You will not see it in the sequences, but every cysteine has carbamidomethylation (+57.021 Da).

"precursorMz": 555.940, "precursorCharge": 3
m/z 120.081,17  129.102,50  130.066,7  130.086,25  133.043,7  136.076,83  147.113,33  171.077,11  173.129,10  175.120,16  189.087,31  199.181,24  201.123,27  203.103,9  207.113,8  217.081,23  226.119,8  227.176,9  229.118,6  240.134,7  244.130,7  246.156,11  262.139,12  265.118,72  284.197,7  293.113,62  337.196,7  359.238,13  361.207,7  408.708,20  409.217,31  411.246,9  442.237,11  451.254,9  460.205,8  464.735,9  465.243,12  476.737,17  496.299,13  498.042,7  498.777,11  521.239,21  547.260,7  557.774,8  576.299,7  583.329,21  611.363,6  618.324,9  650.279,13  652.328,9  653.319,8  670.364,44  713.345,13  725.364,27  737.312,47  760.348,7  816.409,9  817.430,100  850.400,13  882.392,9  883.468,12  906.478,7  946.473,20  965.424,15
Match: SEKDKLDLSECVDK
ID confidence: 99%
Modifications: only the fixed ones
Monoisotopic mass: 1664.7927 Da
Explained intensity: 31%
Cleavages seen: 10 of 13
Precursor neutral mass: 1664.798 Da
Ions assigned: {"147.113": "y1", "262.139": "y2", "361.207": "y3", "521.239": "y4", "650.279": "y5", "737.312": "y6", "850.400": "y7", "965.424": "y8", "725.364": "y12(2+)", "217.081": "b2", "460.205": "b4", "816.409": "b7", "408.708": "b7(2+)", "760.348": "b13(2+)", "129.102": "y1-H2O", "130.086": "y1-NH3", "244.130": "y2-H2O", "189.087": "a2", "133.043": "immonium C(cam)"}
Likely also present: YEFSSHIAR (2+, m/z 555.27): y1 175.120, y2 246.156, b2 293.113, y3 359.238, y4 496.299, y5 583.329, y6 670.364, y7 817.430, y8 946.473

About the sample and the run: Taxonomy: Homo sapiens. Sample details: material: peripheral blood mononuclear cell nuclear extract; treatment: none (nuclear proteome); extract: nuclear extract, FASP digest; method: label-free, SAX fractionation; fraction: SAX pH 8. The proteins had been digested by trypsin. Fragment ions were generated by HCD.